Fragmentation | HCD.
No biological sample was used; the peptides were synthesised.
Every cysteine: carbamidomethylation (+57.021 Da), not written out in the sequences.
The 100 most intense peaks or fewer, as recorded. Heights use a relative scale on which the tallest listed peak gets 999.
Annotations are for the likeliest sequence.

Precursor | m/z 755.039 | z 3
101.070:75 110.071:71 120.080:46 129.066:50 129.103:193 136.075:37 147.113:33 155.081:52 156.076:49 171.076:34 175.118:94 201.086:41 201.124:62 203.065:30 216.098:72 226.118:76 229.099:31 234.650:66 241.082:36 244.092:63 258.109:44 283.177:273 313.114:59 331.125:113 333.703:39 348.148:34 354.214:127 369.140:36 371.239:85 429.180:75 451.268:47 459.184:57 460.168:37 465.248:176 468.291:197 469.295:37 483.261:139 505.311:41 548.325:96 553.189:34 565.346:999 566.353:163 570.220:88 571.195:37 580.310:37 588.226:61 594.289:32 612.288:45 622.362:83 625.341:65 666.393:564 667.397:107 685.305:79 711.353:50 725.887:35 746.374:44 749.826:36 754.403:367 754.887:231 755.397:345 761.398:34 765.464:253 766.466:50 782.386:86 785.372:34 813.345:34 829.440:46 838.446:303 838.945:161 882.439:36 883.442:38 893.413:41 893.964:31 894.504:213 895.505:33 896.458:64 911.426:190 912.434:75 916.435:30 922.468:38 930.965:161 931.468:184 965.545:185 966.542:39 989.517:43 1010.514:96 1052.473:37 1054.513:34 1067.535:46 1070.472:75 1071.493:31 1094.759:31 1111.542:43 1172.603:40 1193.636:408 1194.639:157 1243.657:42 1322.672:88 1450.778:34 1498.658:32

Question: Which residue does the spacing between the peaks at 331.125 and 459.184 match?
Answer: The difference is 128.059, which corresponds to glutamine (Q), residue mass 128.059.

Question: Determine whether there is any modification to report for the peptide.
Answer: No.

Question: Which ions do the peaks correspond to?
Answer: 175.118 = y1 +R | 371.239 = y3 +PV | 468.291 = y4 +P | 234.650 = y4^2+ | 565.346 = y5 +P | 283.177 = y5^2+ | 666.393 = y6 +T | 333.703 = y6^2+ | 765.464 = y7 +V | 894.504 = y8 +E | 965.545 = y9 +A | 1193.636 = y11 +PM | 1322.672 = y12 +E | 1450.778 = y13 +K | 725.887 = y13^2+ | 761.398 = y14^2+ +A | 838.446 = y16^2+ +PG | 129.066 = b2 +GA | 216.098 = b3 +S | 331.125 = b4 +D | 459.184 = b5 +Q | 588.226 = b6 +E | 813.345 = b9 +PGA | 1070.472 = b11 +KE | 685.305 = b14^2+ +PMA | 1498.658 = b15 +E | 749.826 = b15^2+ | 354.214 = y3-NH3 | 451.268 = y4-NH3 | 548.325 = y5-NH3 | 829.440 = y16-H2O^2+ | 893.964 = y17-H2O^2+ | 313.114 = b4-H2O | 570.220 = b6-H2O | 571.195 = b6-NH3 | 1052.473 = b11-H2O | 101.070 = a2 | 155.081 = PG internal | 201.086 = AE internal | 201.124 = VT internal | 203.065 = SD internal | 226.118 = PGA internal | 229.099 = PM internal | 244.092 = DQ internal | 258.109 = QE internal | 429.180 = EPMA internal | 460.168 = SDQE internal | 580.310 = PGAKEP internal | 469.295 = y4 13C | 566.353 = y5 13C | 667.397 = y6 13C | 766.466 = y7 13C | 838.945 = y16^2+ 13C | 895.505 = y8 13C | 966.542 = y9 13C | 1194.639 = y11 13C

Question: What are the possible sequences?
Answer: GASDQEPGAKEPMAEVTPPPVR
Match probability: 99%
Not ruled out: none in contention

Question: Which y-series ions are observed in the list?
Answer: y1, y3, y4, y5, y6, y7, y8, y9, y11, y12, y13, y14 and y16.

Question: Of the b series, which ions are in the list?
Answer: b2, b3, b4, b5, b6, b9, b11, b14 and b15.